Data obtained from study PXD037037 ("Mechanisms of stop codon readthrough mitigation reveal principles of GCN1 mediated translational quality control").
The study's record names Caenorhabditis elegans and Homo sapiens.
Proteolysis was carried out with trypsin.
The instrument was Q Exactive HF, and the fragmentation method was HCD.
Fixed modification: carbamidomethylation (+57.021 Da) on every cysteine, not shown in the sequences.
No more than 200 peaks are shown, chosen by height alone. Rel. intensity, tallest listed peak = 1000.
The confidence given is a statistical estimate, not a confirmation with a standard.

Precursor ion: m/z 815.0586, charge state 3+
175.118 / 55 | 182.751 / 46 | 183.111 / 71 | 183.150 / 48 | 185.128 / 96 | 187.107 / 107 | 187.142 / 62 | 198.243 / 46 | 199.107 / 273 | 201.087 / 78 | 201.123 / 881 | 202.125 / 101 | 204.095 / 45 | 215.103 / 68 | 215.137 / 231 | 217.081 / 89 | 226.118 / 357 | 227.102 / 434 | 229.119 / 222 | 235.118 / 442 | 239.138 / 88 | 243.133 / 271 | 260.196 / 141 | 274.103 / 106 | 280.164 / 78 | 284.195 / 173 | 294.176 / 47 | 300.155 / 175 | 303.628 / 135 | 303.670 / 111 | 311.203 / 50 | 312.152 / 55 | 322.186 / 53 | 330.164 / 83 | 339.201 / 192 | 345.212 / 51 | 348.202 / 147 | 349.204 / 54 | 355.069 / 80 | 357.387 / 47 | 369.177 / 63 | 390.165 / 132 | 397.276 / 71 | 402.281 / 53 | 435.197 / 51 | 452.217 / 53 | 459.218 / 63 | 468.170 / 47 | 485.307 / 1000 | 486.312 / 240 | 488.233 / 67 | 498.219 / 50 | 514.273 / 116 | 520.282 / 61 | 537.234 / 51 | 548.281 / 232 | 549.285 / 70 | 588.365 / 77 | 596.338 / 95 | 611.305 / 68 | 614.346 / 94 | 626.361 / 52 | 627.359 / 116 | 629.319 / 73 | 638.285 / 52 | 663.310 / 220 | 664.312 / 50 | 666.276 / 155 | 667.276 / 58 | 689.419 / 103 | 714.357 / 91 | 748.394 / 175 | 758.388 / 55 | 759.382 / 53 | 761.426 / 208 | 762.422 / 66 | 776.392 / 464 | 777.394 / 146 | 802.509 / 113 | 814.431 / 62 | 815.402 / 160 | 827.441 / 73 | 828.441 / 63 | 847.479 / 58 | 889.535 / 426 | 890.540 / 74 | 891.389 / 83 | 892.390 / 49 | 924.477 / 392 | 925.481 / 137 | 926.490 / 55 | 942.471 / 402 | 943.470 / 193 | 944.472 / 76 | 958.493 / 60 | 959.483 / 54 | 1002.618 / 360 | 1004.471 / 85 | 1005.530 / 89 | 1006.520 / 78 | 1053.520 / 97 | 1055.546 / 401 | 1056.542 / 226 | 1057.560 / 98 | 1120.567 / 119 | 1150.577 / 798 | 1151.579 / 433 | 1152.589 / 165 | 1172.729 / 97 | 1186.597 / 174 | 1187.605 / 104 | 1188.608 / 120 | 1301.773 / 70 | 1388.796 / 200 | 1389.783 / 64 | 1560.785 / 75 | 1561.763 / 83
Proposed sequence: DIAEPHIPCLM(+15.99)PEYFEPQIK
Confidence in the match: firm, 99%
PTMs: oxidation on M11 | Chemical formula: C111H167N25O33S2 | Matched intensity: 42%
Ions assigned: 485.307 = y4, 201.123 = a2, 1150.577 = y9, 776.392 = b7, 1151.579 = y9 13C, 924.477 = y7, 486.312 = y4 13C, 229.119 = b2, 663.310 = b6, 761.426 = y6, 339.201 = int(PQI), 748.394 = a7, 300.155 = b3, 1152.589 = y9 13C2, 666.276 = int(PEYFE), 348.202 = int(PHI), 777.394 = b7 13C, 260.196 = y2, 925.481 = y7 13C, 390.165 = int(PEY), 202.125 = a2 13C, 1053.520 = y8, 596.338 = y5-H2O, 614.346 = y5, 667.276 = int(PEYFE) 13C, 926.490 = y7 13C2, 758.388 = b7-H2O, 349.204 = int(PHI) 13C, 638.285 = b11-H2O²⁺, 435.197 = int(AEPH), 537.234 = int(PEYF), 664.312 = b6 13C
Apparently also in the isolation window: IESEGLLSLTTQLVK, charge 2, m/z 815.97; its peaks: 243.133 = b2, 330.164 = b3, 689.419 = y6, 889.535 = y8, 1002.618 = y9, 1172.729 = y11, 1301.773 = y12, 1388.796 = y13